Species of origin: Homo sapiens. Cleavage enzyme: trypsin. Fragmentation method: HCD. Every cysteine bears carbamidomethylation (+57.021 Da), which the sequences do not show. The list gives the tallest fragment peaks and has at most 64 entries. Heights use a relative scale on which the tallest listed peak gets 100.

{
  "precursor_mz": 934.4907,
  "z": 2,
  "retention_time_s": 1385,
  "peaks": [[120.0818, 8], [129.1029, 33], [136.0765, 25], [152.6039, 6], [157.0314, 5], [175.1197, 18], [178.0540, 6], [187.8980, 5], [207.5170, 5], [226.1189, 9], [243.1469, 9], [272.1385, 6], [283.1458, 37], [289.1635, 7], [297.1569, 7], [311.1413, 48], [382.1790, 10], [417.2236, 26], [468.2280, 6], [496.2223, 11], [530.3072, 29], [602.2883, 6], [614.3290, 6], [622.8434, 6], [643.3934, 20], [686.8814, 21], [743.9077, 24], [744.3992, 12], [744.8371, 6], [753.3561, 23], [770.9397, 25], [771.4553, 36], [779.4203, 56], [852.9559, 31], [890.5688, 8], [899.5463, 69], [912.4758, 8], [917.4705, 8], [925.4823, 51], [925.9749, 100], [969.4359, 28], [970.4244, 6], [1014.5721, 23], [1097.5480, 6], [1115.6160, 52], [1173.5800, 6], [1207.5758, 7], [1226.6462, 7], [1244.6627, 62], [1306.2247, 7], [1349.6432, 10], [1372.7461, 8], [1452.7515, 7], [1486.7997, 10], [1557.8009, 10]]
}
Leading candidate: YFANKETDKQILQNR - very strong, 99%
Chemical formula: C82H130N24O26 | Calculated monoisotopic mass: 1866.9588 Da | Error: +4.3 ppm | Intensity explained: 82% | Protein: Unconventional myosin-VI (MYO6, Q9UM54) | Position in protein: 281-295 | Precursor neutral mass: 1866.967 Da | Stretches of unproven order: none
Fragment annotation: y1 175.1197; y2 289.1635; y3 417.2236; y4 530.3072; y5 643.3934; y6 771.4553; y7 899.5463; y8 1014.5721; y9 1115.6160; y10 1244.6627; y10^2 622.8434; y11 1372.7461; y11^2 686.8814; y12 1486.7997; y12^2 743.9077; y13^2 779.4203; y14^2 852.9559; b2 311.1413; b3 382.1790; b4 496.2223; b6 753.3561; b8 969.4359; b9 1097.5480; y2-NH3 272.1385; y10-H2O 1226.6462; y10-NH3^2 614.3290; b10-H2O 1207.5758; a2 283.1458; a4 468.2280; prec-H2O^2 925.4823; prec-NH3^2 925.9749; internal NK 243.1469; immonium F 120.0818; immonium Y 136.0765